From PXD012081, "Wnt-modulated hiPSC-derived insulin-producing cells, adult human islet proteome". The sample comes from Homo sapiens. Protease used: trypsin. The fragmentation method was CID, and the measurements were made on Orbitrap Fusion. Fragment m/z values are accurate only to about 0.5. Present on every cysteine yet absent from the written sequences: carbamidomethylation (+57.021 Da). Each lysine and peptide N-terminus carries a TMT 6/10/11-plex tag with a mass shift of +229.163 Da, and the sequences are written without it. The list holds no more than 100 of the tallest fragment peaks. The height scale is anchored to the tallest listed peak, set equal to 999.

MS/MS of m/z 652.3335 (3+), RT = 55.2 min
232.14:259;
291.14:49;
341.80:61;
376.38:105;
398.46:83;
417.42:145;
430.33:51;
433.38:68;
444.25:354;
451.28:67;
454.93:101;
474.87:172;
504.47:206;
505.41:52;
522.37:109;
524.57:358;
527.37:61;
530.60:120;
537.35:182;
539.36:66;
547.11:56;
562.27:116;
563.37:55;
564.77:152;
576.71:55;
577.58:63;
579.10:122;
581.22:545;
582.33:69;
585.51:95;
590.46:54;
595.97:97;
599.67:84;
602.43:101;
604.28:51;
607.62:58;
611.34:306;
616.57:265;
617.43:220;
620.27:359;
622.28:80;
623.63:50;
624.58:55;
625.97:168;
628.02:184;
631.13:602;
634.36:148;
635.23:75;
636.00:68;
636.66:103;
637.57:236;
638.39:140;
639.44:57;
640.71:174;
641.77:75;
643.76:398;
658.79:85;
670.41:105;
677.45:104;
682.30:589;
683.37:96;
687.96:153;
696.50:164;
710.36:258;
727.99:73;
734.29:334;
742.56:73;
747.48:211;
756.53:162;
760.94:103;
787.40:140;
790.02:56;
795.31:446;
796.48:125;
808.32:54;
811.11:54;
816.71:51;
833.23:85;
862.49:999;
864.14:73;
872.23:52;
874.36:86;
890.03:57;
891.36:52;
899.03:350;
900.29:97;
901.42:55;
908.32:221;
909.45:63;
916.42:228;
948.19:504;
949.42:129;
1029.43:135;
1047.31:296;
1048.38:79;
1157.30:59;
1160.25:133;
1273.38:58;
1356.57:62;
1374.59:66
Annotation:
y2 +GR 232.14
y4 +PD 444.25
y5 +H 581.22
y5^2 291.14
y6 +T 682.30
y6^2 341.80
y7 +I 795.31
y8 +L 908.32
y8^2 454.93
y9^2 +V 504.47
y11^2 +VD 611.34
b3 +ATC 562.27
b5 +GD 734.29
b6 +V 833.23
b7 +D 948.19
b8 +V 1047.31
b8^2 524.57
b10^2 +LI 637.57
b11 +T 1374.59
b11^2 687.96
b12^2 +H 756.53
b14^2 +PD 862.49
b8-H2O 1029.43
b12-H2O^2 747.48
b3 iso1 563.37
y5 iso1 582.33
y6 iso1 683.37
y7 iso1 796.48
y8 iso1 909.45
b8 iso1 1048.38
Suggested sequence: ATCGDVDVLITHPDGR (99%)
Formula: C79[13C]4H136N23[15N]O28S | Calculated mass: 1953.9781 Da | Matched intensity: 47% | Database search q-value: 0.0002 | Organism: Homo sapiens | Precursor neutral mass: 1953.979 Da